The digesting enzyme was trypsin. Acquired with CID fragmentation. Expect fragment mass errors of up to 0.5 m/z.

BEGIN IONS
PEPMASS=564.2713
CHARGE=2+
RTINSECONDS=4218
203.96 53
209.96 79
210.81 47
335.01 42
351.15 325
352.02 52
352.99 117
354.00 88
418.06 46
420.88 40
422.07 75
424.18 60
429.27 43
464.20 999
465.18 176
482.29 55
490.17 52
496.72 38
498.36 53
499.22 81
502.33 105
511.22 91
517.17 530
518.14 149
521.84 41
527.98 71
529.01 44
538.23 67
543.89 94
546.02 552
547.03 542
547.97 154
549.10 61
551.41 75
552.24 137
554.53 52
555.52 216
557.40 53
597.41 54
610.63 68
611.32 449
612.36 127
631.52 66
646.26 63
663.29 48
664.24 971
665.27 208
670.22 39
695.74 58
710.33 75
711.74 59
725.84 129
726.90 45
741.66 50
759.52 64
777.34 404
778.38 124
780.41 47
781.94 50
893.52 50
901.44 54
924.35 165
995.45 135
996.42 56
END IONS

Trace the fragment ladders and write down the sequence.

The 2+ precursor at m/z 564.2713 corresponds to a neutral mass of 1126.528 Da.

y-ion series, C-terminus onward, starting at 19.018 (water plus a proton):
y2 203.96: +184.94 = tentatively A + N, or G + K/Q, order unknown
y3 351.15: +147.19 = F
y4 464.20: +113.05 = L/I
y5 611.32: +147.12 = F
y6 710.33: +99.01 = V
Subtracting the last y ion from MH+: 417.21 = a gap, left open

The b series is read from the N-terminus and starts from a proton (1.007):
b? 418.06: +417.05 = a gap, left open
b? 517.17: +99.11 = V
b? 664.24: +147.07 = F
b? 777.34: +113.10 = L/I
b? 924.35: +147.01 = F
b? 995.45: +71.10 = A
MH+ - H2O - last b ion: 114.07 = N

That gives <417.05>VFLFAN; these steps do not settle the rest. I and L are not distinguished.

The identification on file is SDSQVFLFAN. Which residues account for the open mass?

- SDSQ: calculated 417.150, observed 417.05
The peptide's calculated mass is 1126.529 Da.

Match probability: 0.99
Ions assigned:
464.20: y4
664.24: b6
517.17: b5
611.32: y5
777.34: b7
351.15: y3
555.52: precursor-H2O^2+
665.27: b6 iso1
465.18: y4 iso1
924.35: b8
518.14: b5 iso1
995.45: b9
612.36: y5 iso1
778.38: b7 iso1
499.22: b5-H2O
710.33: y6
646.26: b6-H2O
996.42: b9 iso1
203.96: y2
352.02: y3 iso1
418.06: b4